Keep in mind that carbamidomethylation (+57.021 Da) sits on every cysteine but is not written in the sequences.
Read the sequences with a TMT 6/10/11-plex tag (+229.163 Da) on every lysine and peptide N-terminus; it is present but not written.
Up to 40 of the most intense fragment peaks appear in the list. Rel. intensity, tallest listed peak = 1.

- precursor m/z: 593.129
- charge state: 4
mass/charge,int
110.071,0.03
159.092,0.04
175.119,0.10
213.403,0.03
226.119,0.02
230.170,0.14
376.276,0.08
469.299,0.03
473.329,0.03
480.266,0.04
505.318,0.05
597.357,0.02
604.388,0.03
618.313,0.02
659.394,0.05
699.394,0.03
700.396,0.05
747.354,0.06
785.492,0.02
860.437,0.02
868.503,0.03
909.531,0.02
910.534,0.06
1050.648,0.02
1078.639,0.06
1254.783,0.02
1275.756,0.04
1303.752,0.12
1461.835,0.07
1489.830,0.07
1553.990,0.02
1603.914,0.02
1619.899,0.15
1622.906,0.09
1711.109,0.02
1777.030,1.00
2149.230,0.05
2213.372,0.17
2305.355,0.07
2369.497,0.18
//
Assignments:
y1 +K 376.276
y2 +E 505.318
y4 +PG 659.394
b7 1254.783
b9 +VK 1711.109
precursor 2369.497
cleaved tag 230.170
Leading candidate: ILKSPQEVKPGEK
Est. probability: 90%
Formula: C97[13C]16H193N21[15N]4O28 | Bonds covered: 4 of 12 | Protein match: Disintegrin and metalloproteinase domain-containing protein 17 (ADAM17, P78536) | Residues: 284-296 | Species: Homo sapiens | Measured neutral mass: 2368.487 Da | Order not shown by the fragments: I1-E7, V8-K9, P10-G11

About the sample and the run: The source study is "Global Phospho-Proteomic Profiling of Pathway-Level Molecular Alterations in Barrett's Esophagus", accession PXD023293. The analysed material came from Homo sapiens. Digestion protease: trypsin. Mass spectrometer: Q Exactive HF-X. The peak lists were processed by MaxQuant, which moves fragments of known charge to their 1+ m/z.